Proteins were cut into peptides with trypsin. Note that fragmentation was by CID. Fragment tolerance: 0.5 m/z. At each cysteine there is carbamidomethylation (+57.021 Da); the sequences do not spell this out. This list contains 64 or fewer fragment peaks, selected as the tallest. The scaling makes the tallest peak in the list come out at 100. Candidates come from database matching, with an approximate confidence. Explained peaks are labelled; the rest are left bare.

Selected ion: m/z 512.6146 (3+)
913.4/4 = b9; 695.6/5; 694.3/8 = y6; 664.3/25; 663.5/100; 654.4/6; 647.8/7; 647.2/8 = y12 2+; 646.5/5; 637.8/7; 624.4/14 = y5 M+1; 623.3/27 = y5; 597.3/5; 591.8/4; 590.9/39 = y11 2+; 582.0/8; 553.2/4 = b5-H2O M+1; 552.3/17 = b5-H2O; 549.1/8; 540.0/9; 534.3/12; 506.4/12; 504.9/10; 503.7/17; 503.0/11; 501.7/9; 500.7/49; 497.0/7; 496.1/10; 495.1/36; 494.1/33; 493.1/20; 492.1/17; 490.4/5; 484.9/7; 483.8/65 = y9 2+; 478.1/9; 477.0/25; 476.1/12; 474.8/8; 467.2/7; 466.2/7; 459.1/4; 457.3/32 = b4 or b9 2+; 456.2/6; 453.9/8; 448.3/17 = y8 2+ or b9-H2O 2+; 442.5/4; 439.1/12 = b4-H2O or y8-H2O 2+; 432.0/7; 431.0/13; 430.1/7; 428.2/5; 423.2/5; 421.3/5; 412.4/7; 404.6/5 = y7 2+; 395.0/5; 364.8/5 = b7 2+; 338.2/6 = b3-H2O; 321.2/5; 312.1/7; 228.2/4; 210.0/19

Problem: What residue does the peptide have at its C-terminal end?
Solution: Lysine, written K.

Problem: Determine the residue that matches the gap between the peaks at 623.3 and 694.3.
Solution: Observed difference: 71.0. Matching residue: alanine (A). Residue mass: 71.0.

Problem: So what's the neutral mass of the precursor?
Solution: 1534.822 Da [(m/z − 1.00728) × 3].

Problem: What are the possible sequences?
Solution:
#1 EIITIASNALDTFK 0.99

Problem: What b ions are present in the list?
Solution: b7 and b9.

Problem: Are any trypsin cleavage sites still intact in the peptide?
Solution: Zero missed sites.